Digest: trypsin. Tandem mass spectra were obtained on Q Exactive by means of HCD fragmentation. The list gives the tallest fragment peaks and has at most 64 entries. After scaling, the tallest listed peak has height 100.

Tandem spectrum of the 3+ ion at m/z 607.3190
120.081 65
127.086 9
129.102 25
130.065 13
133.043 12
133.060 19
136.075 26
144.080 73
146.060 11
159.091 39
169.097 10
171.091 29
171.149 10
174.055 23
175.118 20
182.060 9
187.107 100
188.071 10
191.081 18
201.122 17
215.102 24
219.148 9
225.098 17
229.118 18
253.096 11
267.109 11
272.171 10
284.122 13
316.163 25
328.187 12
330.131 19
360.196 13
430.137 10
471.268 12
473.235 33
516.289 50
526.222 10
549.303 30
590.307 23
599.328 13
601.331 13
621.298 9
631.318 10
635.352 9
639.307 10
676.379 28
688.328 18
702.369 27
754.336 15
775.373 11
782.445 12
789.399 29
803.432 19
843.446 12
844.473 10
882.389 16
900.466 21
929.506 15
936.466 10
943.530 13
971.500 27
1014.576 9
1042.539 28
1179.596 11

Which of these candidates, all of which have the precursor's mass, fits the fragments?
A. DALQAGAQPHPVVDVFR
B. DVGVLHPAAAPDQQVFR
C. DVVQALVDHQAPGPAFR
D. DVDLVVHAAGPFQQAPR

Option: D; peptide: DVDLVVHAAGPFQQAPR.

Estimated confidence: 0.99
Fragment annotation: a2 = 187.107 | imm(F) = 120.081 | y10 = 1042.539 | y9 = 971.500 | b2 = 215.102 | y11 2+ = 590.307 | y8 = 900.466 | y1 = 175.118 | b3 = 330.131 | y15 2+ = 803.432 | y5 = 599.328 | y7 = 843.446 | internal-VDL = 328.187 | y4 = 471.268 | y11 = 1179.596 | y2 = 272.171 | y12-NH3 2+ = 631.318